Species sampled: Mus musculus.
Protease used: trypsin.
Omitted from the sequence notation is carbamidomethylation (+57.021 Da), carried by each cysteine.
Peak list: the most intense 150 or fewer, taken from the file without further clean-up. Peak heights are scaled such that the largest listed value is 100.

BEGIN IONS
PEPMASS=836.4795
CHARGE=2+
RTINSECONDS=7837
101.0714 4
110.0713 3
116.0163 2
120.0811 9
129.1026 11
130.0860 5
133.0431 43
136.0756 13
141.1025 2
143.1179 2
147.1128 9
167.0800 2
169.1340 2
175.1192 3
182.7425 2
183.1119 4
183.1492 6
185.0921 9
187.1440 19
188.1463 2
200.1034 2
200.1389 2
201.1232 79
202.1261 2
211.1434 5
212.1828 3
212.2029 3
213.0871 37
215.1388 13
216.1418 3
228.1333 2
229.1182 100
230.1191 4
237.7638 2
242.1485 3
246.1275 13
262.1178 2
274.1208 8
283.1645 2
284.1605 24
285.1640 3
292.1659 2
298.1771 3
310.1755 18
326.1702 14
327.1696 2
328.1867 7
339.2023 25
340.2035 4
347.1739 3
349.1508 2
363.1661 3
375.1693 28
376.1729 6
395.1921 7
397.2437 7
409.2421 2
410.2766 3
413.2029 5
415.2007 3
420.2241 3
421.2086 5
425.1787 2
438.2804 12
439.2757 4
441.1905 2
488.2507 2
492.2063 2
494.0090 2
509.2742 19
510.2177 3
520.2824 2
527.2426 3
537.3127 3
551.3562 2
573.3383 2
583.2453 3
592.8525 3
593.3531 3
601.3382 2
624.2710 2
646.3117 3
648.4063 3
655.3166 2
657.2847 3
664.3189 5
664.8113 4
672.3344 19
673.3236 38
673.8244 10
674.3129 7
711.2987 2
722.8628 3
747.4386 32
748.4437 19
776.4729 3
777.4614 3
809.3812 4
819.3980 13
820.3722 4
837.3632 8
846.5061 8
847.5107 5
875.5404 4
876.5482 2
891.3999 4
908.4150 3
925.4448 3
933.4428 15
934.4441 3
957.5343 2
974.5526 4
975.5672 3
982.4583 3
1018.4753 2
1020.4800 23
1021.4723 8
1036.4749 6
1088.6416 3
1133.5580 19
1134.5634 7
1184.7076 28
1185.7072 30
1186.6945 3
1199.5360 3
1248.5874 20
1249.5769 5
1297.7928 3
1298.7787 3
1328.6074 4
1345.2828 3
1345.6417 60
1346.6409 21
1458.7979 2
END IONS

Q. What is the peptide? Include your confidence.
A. TLCLPLQVPLQVYK
Match confidence: 99%

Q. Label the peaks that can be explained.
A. 101.0714 immonium Q, 129.1026 y1-H2O, 130.0860 y1-NH3, 133.0431 immonium C(cam), 136.0756 immonium Y, 147.1128 y1, 187.1440 a2, 188.1463 a2 isotope, 215.1388 b2, 216.1418 b2 isotope, 292.1659 y2-H2O, 310.1755 y2, 347.1739 a3, 375.1693 b3, 376.1729 b3 isotope, 409.2421 y3, 488.2507 b4, 520.2824 y4-NH3, 537.3127 y4, 592.8525 y10++, 593.3531 y10++ isotope, 747.4386 y6, 748.4437 y6 isotope, 846.5061 y7, 847.5107 y7 isotope, 957.5343 y8-NH3, 974.5526 y8, 1184.7076 y10, 1185.7072 y10 isotope, 1297.7928 y11
Probably mixed in: DLVPDLSNFYAQYK, 2+, precursor 836.92. Ions: 229.1182 b2, 328.1867 b3, 509.2742 y4, 672.3344 y5, 819.3980 y6, 933.4428 y7, 1020.4800 y8, 1133.5580 y9, 1248.5874 y10, 1345.6417 y11